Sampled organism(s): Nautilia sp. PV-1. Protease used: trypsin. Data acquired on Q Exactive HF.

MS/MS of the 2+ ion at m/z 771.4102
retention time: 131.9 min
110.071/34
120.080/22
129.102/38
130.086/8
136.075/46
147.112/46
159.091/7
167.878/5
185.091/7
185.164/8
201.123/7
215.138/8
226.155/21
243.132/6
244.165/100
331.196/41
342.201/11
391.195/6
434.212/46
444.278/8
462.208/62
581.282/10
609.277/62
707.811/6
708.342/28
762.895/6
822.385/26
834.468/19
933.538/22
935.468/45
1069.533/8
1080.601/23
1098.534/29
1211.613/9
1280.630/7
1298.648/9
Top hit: ARM(+15.99)IGYLNYISPK - 98%
Modified residues: oxidation on M3 | Elemental formula: C70H112N18O19S | Theoretical neutral mass: 1540.8072 Da | Precursor mass error: -0.9 ppm | Share of listed intensity explained: 57% | Source protein: Homoserine O-acetyltransferase (metXA, B9L9I6) | Residues: 218-230 | Neutral mass: 1540.806 Da | Peptide ends: one end was not made by the enzyme
Identified fragments: y1 (147.112); y2 (244.165); y3 (331.196); y4 (444.278); y7 (834.468); b6 (708.342); b8 (935.468); b9 (1098.534); b10 (1211.613); b11 (1298.648); y1-H2O (129.102); y1-NH3 (130.086); y2-H2O (226.155); b11-H2O (1280.630); parent-NH3 2+ (762.895); SP internal (185.091); IS internal (201.123); YLN internal (391.195); imm(Y) (136.075)